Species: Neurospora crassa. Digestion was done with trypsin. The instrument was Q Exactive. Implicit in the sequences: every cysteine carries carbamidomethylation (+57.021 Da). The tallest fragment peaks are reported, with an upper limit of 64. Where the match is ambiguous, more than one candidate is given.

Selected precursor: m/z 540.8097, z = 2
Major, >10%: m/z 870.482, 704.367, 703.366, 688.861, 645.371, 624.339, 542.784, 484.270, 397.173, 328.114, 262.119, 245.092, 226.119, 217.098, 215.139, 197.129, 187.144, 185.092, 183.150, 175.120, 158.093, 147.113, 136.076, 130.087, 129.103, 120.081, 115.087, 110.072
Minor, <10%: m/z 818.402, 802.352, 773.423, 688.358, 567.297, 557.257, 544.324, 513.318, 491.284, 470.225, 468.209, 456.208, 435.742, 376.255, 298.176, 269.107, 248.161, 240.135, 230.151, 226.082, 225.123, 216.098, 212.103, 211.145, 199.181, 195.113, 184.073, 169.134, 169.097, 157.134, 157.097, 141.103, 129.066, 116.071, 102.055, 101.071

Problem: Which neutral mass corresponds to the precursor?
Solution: 1079.605 Da, found by subtracting 1.00728 from the m/z and multiplying the difference by 2.

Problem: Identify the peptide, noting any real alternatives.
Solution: LPPQTAIANR
Posterior probability: 0.99

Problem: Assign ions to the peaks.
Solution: 101.071 (imm Q), 158.093 (y1-NH3), 175.120 (y1), 183.150 (a2), 211.145 (b2), 435.742 (y8^2), 484.270 (y9^2), 544.324 (y5), 645.371 (y6), 773.423 (y7), 870.482 (y8)

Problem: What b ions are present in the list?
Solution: b2.

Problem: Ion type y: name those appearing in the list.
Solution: y1, y5, y6, y7, y8 and y9.

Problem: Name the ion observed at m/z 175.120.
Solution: m/z: 175.120 | Ion: y1 | Description: the last residue (R), charge 1+